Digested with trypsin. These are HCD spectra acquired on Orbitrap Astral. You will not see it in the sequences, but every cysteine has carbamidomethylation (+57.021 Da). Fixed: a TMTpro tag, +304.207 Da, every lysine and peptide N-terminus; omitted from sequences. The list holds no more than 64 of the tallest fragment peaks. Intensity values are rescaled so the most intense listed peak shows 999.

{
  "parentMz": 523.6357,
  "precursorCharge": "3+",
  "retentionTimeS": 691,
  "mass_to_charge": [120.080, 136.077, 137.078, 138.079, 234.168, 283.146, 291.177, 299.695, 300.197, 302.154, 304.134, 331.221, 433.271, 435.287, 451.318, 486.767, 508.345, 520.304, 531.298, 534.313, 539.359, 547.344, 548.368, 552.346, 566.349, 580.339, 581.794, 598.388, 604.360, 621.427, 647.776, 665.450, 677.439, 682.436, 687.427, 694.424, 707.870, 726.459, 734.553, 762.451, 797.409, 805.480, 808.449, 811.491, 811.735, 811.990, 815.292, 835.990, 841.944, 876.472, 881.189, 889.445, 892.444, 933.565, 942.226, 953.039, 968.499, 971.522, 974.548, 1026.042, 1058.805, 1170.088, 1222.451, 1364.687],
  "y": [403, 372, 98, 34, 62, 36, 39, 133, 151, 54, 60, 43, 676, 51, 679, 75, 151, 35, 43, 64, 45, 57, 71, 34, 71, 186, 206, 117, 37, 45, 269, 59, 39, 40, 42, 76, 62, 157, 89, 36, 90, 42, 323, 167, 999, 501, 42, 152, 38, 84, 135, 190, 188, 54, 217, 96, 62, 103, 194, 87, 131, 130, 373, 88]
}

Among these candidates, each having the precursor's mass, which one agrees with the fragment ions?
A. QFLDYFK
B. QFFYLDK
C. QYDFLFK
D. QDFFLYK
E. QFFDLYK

Selected: A, QFLDYFK. Count of matched b and y ions: 8 for A, 4 for B, 5 for C, 2 for D and 3 for E.

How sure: 99%
Marked peaks: 120.080 (imm. F) | 136.077 (imm. Y) | 299.695 (y2^2) | 433.271 (b1) | 451.318 (y1) | 486.767 (y5-NH3^2) | 552.346 (a2) | 580.339 (b2) | 598.388 (y2) | 808.449 (b4) | 876.472 (y4) | 971.522 (b5)